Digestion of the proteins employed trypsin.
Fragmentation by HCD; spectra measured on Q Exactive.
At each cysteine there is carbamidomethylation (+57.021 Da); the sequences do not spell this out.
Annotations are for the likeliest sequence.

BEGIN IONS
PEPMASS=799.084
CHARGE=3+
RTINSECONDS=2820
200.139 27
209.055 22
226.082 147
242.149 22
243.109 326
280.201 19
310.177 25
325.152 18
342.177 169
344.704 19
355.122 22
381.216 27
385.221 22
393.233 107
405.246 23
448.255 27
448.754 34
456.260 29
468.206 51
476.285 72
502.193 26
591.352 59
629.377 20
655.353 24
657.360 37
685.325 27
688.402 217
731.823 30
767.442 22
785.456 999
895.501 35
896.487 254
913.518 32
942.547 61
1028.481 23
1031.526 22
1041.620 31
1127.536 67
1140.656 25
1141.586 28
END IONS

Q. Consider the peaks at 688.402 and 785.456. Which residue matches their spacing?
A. Measured gap 97.054 versus residue mass 97.053: a match to proline (P).

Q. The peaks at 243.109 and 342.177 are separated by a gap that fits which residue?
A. The match is valine (V): gap 99.068, residue mass 99.068.

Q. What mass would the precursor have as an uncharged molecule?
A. 2394.230 Da, found by subtracting 1.00728 from the m/z and multiplying the difference by 3.

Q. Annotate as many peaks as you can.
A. 310.177 (y2 +YK); 381.216 (y3 +A); 591.352 (y5 +PL); 688.402 (y6 +P); 344.704 (y6++); 785.456 (y7 +P); 393.233 (y7++); 913.518 (y8 +Q); 1140.656 (y10 +NI); 243.109 (b2 +NQ); 342.177 (b3 +V); 655.353 (b5 +AK[GG]); 685.325 (b13++); 476.285 (y4-H2O); 896.487 (y8-NH3); 448.754 (y8-NH3++); 226.082 (b2-NH3); 325.152 (b3-NH3); 242.149 (IQ internal); 385.221 (AK[GG]A internal); 456.260 (AK[GG]AA internal)

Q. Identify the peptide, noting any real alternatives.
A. NQVAK[GG]AAASGNENIQPPPLAYK
Estimated probability: 0.99
Other possibilities: none

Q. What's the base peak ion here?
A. The signal at m/z 785.456 is annotated y7: the last 7 residues (PPPLAYK), charge 1+.

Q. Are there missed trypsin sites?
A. None.

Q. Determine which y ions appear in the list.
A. y2, y3, y5, y6, y7, y8 and y10.